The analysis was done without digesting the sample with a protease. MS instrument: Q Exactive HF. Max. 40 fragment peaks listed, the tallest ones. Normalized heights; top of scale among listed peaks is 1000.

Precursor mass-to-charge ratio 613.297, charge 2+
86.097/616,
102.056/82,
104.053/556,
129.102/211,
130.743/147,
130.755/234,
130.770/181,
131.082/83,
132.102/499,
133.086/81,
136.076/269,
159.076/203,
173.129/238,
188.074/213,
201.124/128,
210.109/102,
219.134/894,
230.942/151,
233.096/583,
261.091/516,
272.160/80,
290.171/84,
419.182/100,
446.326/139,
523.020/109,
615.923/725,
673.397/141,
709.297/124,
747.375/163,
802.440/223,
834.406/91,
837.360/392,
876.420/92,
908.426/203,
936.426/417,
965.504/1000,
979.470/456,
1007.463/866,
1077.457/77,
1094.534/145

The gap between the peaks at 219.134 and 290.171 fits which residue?
Subtraction gives 71.037, which matches the residue mass of alanine (A) (71.037).

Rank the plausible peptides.
MEYERQVASL (secure)

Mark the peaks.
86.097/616 imm L/I,
102.056/82 imm E,
104.053/556 imm M,
129.102/211 unknown,
130.743/147 unknown,
130.755/234 unknown,
130.770/181 unknown,
131.082/83 internal-AS-CO,
132.102/499 y1,
133.086/81 unknown,
136.076/269 imm Y,
159.076/203 internal-AS,
173.129/238 unknown,
188.074/213 unknown,
201.124/128 y2-H2O,
210.109/102 unknown,
219.134/894 y2,
230.942/151 unknown,
233.096/583 a2,
261.091/516 b2,
272.160/80 y3-H2O,
290.171/84 y3,
419.182/100 b6^2,
446.326/139 unknown,
523.020/109 unknown,
615.923/725 unknown,
673.397/141 y6,
709.297/124 b5,
747.375/163 unknown,
802.440/223 y7,
834.406/91 unknown,
837.360/392 b6,
876.420/92 unknown,
908.426/203 a7,
936.426/417 b7,
965.504/1000 y8,
979.470/456 a8,
1007.463/866 b8,
1077.457/77 b9-NH3,
1094.534/145 unknown

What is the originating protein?
ATP-binding cassette sub-family F member 1 (ABCF1, Q8NE71), residues 265 to 274.